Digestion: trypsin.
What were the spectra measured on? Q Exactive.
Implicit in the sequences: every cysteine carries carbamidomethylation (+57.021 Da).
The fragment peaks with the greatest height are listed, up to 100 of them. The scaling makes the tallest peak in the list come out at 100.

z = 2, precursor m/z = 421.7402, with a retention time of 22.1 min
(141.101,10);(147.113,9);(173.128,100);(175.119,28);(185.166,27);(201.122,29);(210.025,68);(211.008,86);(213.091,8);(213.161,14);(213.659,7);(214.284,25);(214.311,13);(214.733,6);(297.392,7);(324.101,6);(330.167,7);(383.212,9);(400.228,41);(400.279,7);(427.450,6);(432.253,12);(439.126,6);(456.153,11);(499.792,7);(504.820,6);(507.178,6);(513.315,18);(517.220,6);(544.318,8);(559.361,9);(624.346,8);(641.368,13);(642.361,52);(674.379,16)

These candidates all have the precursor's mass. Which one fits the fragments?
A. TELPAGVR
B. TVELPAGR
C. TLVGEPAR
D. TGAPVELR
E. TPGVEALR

B fits best. Tally of matched b and y ions: 1 for A, 6 for B, 1 for C, 1 for D and 1 for E.

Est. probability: 99%
Annotation:
173.128,a2
175.119,y1
201.122,b2
330.167,b3
400.228,y4
513.315,y5
624.346,y6-H2O
642.361,y6